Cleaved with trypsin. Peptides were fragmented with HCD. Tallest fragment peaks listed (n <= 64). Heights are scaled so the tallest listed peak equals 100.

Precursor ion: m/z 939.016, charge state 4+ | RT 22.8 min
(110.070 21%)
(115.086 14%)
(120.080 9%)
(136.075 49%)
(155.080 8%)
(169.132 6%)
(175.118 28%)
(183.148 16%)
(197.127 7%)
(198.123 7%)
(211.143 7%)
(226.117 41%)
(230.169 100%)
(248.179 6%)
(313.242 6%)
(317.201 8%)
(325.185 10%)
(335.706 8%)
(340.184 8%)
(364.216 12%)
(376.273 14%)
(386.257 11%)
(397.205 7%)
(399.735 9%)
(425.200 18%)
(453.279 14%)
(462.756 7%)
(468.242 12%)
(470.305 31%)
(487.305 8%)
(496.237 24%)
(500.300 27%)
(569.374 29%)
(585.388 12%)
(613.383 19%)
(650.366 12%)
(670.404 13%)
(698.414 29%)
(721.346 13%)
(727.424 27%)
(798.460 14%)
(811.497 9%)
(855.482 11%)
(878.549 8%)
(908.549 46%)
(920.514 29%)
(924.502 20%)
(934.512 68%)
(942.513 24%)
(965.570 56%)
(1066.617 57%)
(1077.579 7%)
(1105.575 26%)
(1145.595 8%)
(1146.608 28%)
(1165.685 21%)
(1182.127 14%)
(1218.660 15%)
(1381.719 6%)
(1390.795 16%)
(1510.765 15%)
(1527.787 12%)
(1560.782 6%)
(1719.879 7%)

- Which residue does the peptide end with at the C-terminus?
  R (arginine).

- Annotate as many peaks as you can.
  y1 175.118 | y4 470.305 | y5 569.374 | y6 698.414 | y7 811.497 | y8 908.549 | y9 965.570 | y10 1066.617 | y11 1165.685 | y13 1390.795 | b2 386.257 | b3 500.300 | b4 613.383 | b5 670.404 | b6 727.424 | b7 798.460 | b8 855.482 | b9 942.513 | b10 1105.575 | b11 1218.660 | b12 1381.719 | b13 1510.765 | b14^2+ 934.512 | b18^2+ 1146.608 | b19^2+ 1182.127 | y4-NH3 453.279 | b9-H2O 924.502 | a4 585.388 | a10 1077.579 | int GP 155.080 | int VP-CO 169.132 | int PI-CO 183.148 | int VP 197.127 | int PQ-CO 198.123 | int PI 211.143 | int PQ 226.117 | int PQV 325.185 | int PIE 340.184 | int GPIE 397.205 | int PPTE 425.200 | int EK(+229.16) 487.305 | int PPTEA 496.237 | int YEK(+229.16) 650.366 | imm. Y 136.075 | cleaved tag 230.169

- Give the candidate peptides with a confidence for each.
  (+229.16)-GVNIGGAGSYIYEK(+229.16)PPTEAPQVTGPIEVPVVR (99%)

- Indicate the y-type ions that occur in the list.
  y1, y4, y5, y6, y7, y8, y9, y10, y11 and y13.